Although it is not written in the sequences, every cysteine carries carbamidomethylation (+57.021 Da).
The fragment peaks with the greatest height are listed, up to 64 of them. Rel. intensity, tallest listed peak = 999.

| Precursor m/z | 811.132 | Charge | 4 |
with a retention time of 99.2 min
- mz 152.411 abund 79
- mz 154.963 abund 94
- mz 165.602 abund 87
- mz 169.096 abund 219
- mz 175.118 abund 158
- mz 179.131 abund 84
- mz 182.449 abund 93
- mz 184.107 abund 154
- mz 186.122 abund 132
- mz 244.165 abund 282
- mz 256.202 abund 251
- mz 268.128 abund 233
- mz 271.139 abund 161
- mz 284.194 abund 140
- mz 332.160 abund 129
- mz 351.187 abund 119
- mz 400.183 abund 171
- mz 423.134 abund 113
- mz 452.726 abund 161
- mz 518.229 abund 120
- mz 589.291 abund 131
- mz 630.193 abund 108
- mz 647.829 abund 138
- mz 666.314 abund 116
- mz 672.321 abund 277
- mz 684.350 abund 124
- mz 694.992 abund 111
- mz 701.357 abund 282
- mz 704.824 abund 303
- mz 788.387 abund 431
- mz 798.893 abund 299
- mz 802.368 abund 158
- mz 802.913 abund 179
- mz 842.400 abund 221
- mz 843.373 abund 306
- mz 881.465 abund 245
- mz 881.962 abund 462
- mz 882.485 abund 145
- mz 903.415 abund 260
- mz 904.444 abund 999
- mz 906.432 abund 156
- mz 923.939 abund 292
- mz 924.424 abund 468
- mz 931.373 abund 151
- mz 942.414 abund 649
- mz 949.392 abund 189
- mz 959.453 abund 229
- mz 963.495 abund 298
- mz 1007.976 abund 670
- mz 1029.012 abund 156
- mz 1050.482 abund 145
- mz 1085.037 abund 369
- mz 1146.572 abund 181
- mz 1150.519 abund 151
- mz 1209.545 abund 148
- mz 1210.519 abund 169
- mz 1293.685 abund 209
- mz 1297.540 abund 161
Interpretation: KSYFDDSVPSTPAYSTSDFGGKPFASETPR
Est. probability: 90%
Other possibilities: nothing close
Modified residues: none; Molecular formula: C145H209N35O50; Share of listed intensity explained: 40%; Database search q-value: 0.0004; Order not fixed by the main ion series: K1-V8, P9-T11, T16-F19, G20-K22, P23-A25, S26-P29
Labelled peaks: {"175.118": "y1", "332.160": "internal PAY", "452.726": "y8²⁺", "589.291": "y5", "672.321": "y19³⁺", "798.893": "y15²⁺", "842.400": "y16²⁺", "904.444": "y8", "923.939": "y17²⁺", "924.424": "b8-H2O", "942.414": "b8", "959.453": "y18²⁺", "1007.976": "y19²⁺", "1146.572": "y11", "1209.545": "b11-H2O", "1210.519": "b11-NH3"}

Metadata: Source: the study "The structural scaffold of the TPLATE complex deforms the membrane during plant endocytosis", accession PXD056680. Organism: Arabidopsis thaliana. Cleaved with trypsin.